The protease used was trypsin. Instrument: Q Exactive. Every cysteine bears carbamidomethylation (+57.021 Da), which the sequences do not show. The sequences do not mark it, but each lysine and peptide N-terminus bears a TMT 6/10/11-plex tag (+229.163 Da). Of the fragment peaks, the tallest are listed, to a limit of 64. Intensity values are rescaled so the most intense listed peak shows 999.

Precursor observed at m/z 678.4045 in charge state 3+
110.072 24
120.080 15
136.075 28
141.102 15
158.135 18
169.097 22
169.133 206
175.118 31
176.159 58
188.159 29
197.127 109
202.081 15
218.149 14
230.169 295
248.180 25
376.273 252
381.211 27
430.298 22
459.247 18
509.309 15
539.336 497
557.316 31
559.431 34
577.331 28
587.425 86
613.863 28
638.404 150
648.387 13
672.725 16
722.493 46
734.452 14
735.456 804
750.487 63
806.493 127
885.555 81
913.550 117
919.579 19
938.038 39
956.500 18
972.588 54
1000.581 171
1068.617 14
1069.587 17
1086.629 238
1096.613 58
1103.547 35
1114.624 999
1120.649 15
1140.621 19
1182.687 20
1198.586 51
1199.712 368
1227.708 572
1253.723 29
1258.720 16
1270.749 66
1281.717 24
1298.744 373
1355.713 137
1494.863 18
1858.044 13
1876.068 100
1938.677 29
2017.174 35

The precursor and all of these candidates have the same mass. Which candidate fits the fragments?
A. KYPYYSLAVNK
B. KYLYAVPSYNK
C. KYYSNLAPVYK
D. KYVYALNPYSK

Answer: C, KYYSNLAPVYK. Matching the b and y ions to the spectrum gives 3 for A, 3 for B, 15 for C and 3 for D.

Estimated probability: 99%
Peak assignments: b5 = 1114.624 | y4 = 735.456 | b6 = 1227.708 | y2 = 539.336 | b7 = 1298.744 | a6 = 1199.712 | cleaved tag = 230.169 | y1 = 376.273 | a5 = 1086.629 | int(PV-CO) = 169.133 | b4 = 1000.581 | y3 = 638.404 | y5 = 806.493 | b3 = 913.550 | int(PV) = 197.127 | b1 = 587.425 | a3 = 885.555 | a7 = 1270.749 | b2 = 750.487 | b5-H2O = 1096.613 | a4 = 972.588 | a2 = 722.493 | a1 = 559.431 | imm. Y = 136.075 | b7-NH3 = 1281.717 | int(AP) = 169.097 | y6 = 919.579 | b9 = 1494.863 | p-NH3+++ = 672.725 | int(AP-CO) = 141.102 | y8 = 1120.649 | int(SN) = 202.081